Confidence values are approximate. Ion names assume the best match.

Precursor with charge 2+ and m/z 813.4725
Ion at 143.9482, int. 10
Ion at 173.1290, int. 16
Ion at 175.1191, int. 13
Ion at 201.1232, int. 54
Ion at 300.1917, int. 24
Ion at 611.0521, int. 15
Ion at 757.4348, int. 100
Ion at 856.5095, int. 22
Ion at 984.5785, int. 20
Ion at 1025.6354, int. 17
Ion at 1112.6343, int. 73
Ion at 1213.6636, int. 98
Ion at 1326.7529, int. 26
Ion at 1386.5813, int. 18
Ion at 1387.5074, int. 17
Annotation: 173.13 = a2; 175.12 = y1; 201.12 = b2; 300.19 = b3; 757.43 = y6; 856.51 = y7; 1213.66 = y11; 1326.75 = y12
Best candidate: TVVLTGAQVPIFQPR
How sure: confident, 99%
Elemental formula: C75H124N20O20; Matched intensity: 67%; Backbone bonds with an ion: 6 of 14; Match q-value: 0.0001; Protein: asparaginase (LOC113503173, A0A7E5WJA0); Taxon: Trichoplusia ni; Order taken from the database: T1-V2, T5-Q8, P10-P14

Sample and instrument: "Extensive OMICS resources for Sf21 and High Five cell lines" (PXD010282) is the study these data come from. Species listed for the study: Spodoptera frugiperda and Trichoplusia ni. Sample details: strain: High Five; material: cells; extract: tryptic peptides, high pH reversed-phase prefractionated; method: MaxQuant Andromeda peak list, HCD FTMS. Proteins were proteolysed with trypsin. Peaks come from MaxQuant's processed lists, in which most multiply charged fragments are given as 1+.